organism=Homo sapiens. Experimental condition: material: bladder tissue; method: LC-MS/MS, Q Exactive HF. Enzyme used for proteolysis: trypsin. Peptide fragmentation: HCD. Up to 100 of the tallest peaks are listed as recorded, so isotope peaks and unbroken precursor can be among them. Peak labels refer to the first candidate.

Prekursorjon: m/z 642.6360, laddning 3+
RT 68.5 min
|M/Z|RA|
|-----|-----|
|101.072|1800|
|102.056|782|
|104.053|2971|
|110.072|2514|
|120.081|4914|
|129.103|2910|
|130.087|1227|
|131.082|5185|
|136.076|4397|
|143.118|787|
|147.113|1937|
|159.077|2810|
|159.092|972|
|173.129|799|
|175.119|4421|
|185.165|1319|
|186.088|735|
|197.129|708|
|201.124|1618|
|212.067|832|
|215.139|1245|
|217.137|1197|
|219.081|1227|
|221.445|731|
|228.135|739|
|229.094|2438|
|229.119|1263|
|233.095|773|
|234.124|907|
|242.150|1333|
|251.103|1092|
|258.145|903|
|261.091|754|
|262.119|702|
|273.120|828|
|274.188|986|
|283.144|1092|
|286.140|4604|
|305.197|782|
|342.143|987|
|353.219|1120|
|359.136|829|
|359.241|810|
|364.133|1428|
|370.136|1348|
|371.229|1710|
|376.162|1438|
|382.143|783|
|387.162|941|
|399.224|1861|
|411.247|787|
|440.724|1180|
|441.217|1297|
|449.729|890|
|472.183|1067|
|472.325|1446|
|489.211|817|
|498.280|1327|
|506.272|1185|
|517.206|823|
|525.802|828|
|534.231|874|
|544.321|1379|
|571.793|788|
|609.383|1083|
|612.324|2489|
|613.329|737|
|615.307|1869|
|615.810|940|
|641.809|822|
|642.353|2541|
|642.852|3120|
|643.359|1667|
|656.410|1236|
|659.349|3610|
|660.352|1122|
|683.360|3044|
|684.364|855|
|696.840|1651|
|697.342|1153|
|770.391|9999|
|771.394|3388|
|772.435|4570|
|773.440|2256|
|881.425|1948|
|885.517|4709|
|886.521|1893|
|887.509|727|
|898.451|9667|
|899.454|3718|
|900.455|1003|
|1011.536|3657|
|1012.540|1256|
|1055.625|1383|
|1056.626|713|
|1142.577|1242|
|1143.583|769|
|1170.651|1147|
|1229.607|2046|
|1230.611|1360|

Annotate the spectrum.
y1 +R at 175.119; y2 +V at 274.188; y3 +H at 411.247; y4 +S at 498.280; y5 +N at 612.324; y6 +A at 683.360; y7 +S at 770.391; y8 +Q at 898.451; y8^2 at 449.729; y9 +I at 1011.536; y9^2 at 506.272; y10 +M at 1142.577; y10^2 at 571.793; y11 +S at 1229.607; y11^2 at 615.307; y12^2 +Y at 696.840; b2 +SA at 159.077; b3 +N at 273.120; b4 +N at 387.162; b5 +F at 534.231; y8-NH3 at 881.425; y8-H2O^2 at 440.724; y8-NH3^2 at 441.217; b4-NH3 at 370.136; b5-NH3 at 517.206; a2 at 131.082; internal AN at 186.088; internal SM at 219.081; internal NN at 229.094; internal NF-CO at 234.124; internal IQ at 242.150; internal YS at 251.103; internal NF at 262.119; internal YSM-H2O at 364.133; internal NNF at 376.162; internal YSM at 382.143; imm Q at 101.072; imm M at 104.053; imm H at 110.072; imm F at 120.081; imm Y at 136.076; y5 13C at 613.329; y11^2 13C at 615.810; y6 13C at 684.364; y12^2 13C at 697.342; y7 13C at 771.394; y8 13C at 899.454; y8 13C2 at 900.455; y9 13C at 1012.540; y10 13C at 1143.583; y11 13C at 1230.611

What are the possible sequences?
SANNFYSMIQSANSHVR (0.99)

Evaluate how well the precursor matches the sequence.
The m/z calculates to 642.6356, so the error is +0.6 ppm.

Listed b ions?
b2, b3, b4 and b5.

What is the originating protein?
Ecto-NOX disulfide-thiol exchanger 2 (ENOX2, Q16206), residues 285 to 301.

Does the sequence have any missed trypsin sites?
It has none.